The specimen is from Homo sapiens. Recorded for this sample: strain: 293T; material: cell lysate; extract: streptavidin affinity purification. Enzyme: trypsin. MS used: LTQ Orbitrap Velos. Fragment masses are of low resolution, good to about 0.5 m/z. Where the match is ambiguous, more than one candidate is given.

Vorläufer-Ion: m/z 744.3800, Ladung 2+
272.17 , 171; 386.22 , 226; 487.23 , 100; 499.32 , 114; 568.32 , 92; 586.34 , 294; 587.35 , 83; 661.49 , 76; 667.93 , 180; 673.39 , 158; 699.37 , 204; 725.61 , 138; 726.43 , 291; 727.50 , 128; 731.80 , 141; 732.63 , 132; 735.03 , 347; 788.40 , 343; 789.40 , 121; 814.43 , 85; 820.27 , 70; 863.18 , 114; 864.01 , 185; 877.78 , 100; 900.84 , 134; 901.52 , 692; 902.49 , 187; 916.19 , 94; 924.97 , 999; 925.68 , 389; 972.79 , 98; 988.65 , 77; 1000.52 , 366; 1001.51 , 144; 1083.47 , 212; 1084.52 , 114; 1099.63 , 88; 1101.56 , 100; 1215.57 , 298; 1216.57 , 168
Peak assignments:
mz,ion
272.17,y2
386.22,y3
499.32,y4
673.39,y6
788.40,y7
901.52,y8
1000.52,y9
1099.63,y10
487.23,b5
699.37,b7
814.43,b8
988.65,b10
1101.56,b11
1215.57,b12
1083.47,b11-H2O
568.32,b6-H2O or y5-H2O
586.34,y5 or b6
735.03,precursor-H2O(2+)
789.40,y7+i
902.49,y8+i
1001.51,y9+i
1084.52,b11-H2O+i
1216.57,b12+i
Call: GGSWVVIDSSINPR via the M+1 peak
Match probability: 0.90
Mods: none; Matched intensity: 58%; Bonds covered: 8 of 13; From protein: Acetyl-CoA carboxylase 1 (ACACA, Q13085); Organism: Homo sapiens; Residues the ladder does not order: G1-W4, P13-R14